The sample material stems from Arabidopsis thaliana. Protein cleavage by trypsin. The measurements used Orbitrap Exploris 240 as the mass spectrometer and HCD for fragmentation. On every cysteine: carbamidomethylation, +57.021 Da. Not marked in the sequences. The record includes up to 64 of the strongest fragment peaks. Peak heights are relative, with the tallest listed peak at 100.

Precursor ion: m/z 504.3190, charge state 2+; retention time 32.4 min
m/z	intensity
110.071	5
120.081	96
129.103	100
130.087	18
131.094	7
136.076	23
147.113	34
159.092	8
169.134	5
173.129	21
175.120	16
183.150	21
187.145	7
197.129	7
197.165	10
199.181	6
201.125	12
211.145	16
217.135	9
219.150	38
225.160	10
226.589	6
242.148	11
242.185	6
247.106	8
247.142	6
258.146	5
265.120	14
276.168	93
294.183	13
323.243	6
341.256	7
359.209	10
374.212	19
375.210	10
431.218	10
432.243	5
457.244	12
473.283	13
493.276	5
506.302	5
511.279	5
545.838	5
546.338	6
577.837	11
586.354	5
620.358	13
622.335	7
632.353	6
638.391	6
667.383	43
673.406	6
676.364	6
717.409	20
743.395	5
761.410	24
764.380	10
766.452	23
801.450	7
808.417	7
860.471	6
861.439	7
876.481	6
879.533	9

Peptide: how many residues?
8 residues.

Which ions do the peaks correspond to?
y(1): 147.11
y(2): 294.18
y(3): 457.24
y(5): 667.38
y(6): 766.45
y(7): 879.53
b(2): 242.19
b(3): 341.26
y(1)-H2O: 129.10
y(1)-NH3: 130.09
y(6)-NH3++: 375.21
b(2)-NH3: 225.16
b(3)-H2O: 323.24
b(4)-NH3++: 211.15
imm. F: 120.08
imm. Y: 136.08

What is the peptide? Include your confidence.
KLVPLYFK (prob. 0.99)

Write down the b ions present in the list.
b2 and b3.

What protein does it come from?
Chloroplastic lipocalin (CHL, Q9STS7), residues 346 to 353; number of other genes with the same peptide: 1.

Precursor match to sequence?
The m/z should be 504.3180 in theory, so the error is +1.9 ppm.